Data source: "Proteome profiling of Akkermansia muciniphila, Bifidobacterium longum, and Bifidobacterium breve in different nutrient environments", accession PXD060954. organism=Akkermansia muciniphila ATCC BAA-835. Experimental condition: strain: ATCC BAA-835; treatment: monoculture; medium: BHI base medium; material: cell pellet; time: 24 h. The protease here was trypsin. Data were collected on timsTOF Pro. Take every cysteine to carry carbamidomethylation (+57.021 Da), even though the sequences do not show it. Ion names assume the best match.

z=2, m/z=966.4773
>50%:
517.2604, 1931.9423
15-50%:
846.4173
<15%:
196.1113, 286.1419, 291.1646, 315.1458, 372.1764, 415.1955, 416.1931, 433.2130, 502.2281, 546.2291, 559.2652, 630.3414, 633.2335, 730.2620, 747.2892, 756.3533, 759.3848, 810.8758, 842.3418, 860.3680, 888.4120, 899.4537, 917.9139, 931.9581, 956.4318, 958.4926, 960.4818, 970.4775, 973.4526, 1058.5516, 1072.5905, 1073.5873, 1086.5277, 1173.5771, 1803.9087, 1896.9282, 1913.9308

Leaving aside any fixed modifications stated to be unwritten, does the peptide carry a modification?
No, none to report.

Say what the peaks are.
y_3 +SGK 291.1646
y_5 +PE 517.2604
y_6 +I 630.3414
y_7 +E 759.3848
y_8 +S 846.4173
y_10 +LL 1072.5905
y_16 1803.9087
b_3 +AGW 315.1458
b_4 +T 416.1931
b_6 +GC 633.2335
b_7 +N 747.2892
b_8 +I 860.3680
b_9 +L 973.4526
b_10 +L 1086.5277
b_11 +S 1173.5771
b_7-NH3 730.2620
b_9-NH3 956.4318
p 1931.9423
y_10+i 1073.5873

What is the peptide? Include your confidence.
AGWTGCNILLSEIPESGK [very strong, 99%]

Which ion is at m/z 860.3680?
The identity of the m/z 860.3680 peak is b_8: the first 8 residues (AGWTGCNI), charge 1+.

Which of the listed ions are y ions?
y3, y5, y6, y7, y8, y10 and y16.